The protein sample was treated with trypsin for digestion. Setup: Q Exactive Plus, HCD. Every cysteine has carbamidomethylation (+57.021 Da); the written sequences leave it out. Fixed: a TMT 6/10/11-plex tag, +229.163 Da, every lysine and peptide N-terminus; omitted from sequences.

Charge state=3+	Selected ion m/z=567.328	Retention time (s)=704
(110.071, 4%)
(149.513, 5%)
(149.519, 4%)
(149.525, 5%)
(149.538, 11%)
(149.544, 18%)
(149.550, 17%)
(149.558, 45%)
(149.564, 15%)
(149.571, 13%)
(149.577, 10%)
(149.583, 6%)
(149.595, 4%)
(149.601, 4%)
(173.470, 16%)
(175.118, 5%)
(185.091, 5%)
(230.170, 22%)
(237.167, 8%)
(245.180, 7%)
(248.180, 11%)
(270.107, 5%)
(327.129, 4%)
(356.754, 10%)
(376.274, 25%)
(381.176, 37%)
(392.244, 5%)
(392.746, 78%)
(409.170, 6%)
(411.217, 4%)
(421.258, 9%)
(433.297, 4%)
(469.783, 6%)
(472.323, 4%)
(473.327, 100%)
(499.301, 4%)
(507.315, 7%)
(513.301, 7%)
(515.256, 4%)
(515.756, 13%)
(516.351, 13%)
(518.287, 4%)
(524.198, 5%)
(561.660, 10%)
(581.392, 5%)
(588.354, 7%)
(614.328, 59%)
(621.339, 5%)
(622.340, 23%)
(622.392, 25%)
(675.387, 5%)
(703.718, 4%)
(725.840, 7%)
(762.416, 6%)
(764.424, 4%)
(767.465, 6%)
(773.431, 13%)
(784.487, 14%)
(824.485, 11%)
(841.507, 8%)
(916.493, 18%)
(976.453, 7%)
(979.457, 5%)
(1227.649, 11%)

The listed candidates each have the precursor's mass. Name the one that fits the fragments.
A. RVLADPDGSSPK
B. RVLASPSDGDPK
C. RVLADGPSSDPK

Chosen: C (RVLADGPSSDPK).

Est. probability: 99%
Ions assigned: 185.091 is internal PS, 230.170 is tag ion, 237.167 is y2 2+, 270.107 is internal DGP, 376.274 is y1, 392.746 is b5 2+, 421.258 is b6 2+, 469.783 is b7 2+, 473.327 is y2, 513.301 is b8 2+, 581.392 is b3-NH3, 588.354 is y3, 614.328 is b10 2+, 675.387 is y4, 762.416 is y5, 767.465 is b5-NH3, 784.487 is b5, 824.485 is b6-NH3, 841.507 is b6, 916.493 is y7, 1227.649 is b10